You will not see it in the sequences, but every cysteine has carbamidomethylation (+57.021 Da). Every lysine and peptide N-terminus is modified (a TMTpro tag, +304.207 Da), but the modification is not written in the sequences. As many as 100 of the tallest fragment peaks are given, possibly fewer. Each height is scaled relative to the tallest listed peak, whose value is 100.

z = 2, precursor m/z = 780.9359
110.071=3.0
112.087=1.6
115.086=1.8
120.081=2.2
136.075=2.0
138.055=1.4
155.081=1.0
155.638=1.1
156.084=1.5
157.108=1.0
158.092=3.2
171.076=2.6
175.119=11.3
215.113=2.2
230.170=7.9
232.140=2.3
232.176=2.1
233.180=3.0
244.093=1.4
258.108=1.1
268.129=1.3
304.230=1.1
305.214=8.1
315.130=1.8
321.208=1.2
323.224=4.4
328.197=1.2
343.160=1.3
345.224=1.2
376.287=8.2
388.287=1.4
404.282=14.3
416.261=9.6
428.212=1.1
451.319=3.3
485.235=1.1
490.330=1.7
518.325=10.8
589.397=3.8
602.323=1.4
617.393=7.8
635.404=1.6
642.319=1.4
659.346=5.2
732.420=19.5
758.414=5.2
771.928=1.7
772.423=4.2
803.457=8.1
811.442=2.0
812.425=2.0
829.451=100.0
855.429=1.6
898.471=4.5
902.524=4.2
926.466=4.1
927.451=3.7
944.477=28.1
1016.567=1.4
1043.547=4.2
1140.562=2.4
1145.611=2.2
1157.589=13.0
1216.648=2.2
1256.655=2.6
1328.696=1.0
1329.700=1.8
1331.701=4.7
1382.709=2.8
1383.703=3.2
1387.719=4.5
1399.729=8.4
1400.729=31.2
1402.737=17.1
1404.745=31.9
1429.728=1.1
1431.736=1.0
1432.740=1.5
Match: VNVDAVGGEALGR
Probability: 99%
Theoretical neutral mass: 1559.8592 Da; Error: -1.3 ppm; Share of listed intensity explained: 65%; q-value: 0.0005; Protein's organism: Homo sapiens; Order not fixed by the main ion series: none
Fragment assignments:
112.09	imm R-17
157.11	y1-18
158.09	y1-17
175.12	y1
215.11	y2-17
232.14	y2
244.09	GGE internal
258.11	GEA internal
305.21	tag ion
315.13	GGEA internal
328.20	y3-17
343.16	DAVG internal
345.22	y3
376.29	a1
404.28	b1
416.26	y4
490.33	a2
518.33	b2
589.40	a3
602.32	y6
617.39	b3
642.32	y7-17
659.35	y7
732.42	b4
758.41	y8
771.93	parent-18^2
772.42	parent-17^2
803.46	b5
811.44	y9-18
812.43	y9-17
829.45	y9
902.52	b6
926.47	y10-18
927.45	y10-17
944.48	y10
1016.57	b8
1043.55	y11
1140.56	y12-17
1145.61	b9
1157.59	y12
1216.65	b10

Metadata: Species sampled: Homo sapiens. Protein digestion was performed with trypsin. Instrument = Orbitrap Exploris 480; fragmentation = HCD.